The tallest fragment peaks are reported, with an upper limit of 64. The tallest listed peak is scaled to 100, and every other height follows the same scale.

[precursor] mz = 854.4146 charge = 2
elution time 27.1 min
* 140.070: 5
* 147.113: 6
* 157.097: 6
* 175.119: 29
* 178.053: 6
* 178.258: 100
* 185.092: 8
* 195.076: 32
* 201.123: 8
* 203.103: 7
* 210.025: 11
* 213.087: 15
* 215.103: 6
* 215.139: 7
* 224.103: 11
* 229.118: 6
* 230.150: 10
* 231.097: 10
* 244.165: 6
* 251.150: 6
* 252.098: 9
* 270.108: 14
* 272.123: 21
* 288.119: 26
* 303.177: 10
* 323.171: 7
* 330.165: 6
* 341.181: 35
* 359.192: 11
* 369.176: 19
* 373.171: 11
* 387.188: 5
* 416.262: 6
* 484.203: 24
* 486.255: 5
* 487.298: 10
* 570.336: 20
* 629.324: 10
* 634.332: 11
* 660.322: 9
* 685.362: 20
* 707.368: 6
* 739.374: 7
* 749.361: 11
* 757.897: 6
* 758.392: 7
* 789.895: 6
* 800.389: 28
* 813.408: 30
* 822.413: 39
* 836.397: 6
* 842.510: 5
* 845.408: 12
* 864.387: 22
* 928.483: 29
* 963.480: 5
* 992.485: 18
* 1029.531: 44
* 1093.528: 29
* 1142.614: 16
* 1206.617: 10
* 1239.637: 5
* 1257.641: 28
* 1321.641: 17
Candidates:
#1 ETGVDLTKDN(deam)M(ox)ALQR	secure
Chemical formula: C69H118N20O28S
Precursor mass error: +0.1 ppm
Matched intensity: 63%
Backbone bonds with an ion: 14 of 14
From protein: Stress-70 protein, mitochondrial (HSPA9, P38646)
Residues: 293-307
Species: Homo sapiens
Fragment matches: 1029.531 -> y9-CH4SO, 822.413 -> precursor-CH4SO++, 928.483 -> y8-CH4SO, 175.119 -> y1, 1093.528 -> y9, 1257.641 -> y11-CH4SO, 800.389 -> y7-CH4SO, 288.119 -> b3, 484.203 -> b5-H2O, 864.387 -> y7, 272.123 -> int GVD, 570.336 -> y5-CH4SO, 685.362 -> y6-CH4SO, 369.176 -> b4-H2O, 992.485 -> y8, 1321.641 -> y11, 1142.614 -> y10-CH4SO, 213.087 -> b2-H2O, 270.108 -> b3-H2O, 845.408 -> precursor-H2O++, 634.332 -> y5, 749.361 -> y6, 359.192 -> a4, 373.171 -> int TGVD, 303.177 -> y2, 487.298 -> y4, 1206.617 -> y10, 231.097 -> b2, 203.103 -> a2, 739.374 -> y13++, 758.392 -> y14-CH4SO++ 13C, 707.368 -> y13-CH4SO++, 789.895 -> y14++, 416.262 -> y3, 757.897 -> y14-CH4SO++, 330.165 -> int DLT, 387.188 -> b4

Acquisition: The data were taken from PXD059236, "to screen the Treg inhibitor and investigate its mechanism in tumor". Sample species: Homo sapiens. Experimental condition: strain: HEK293T expressing RUNX1-Clu-Myc; genotype: overexpression of RUNX1-Clu-Myc; treatment: MG132 then Lanatoside C; dose: MG132 5 µM; time: MG132 1 h, then Lanatoside C 6 h. The protease used was trypsin. Acquired on Orbitrap Fusion Lumos with HCD.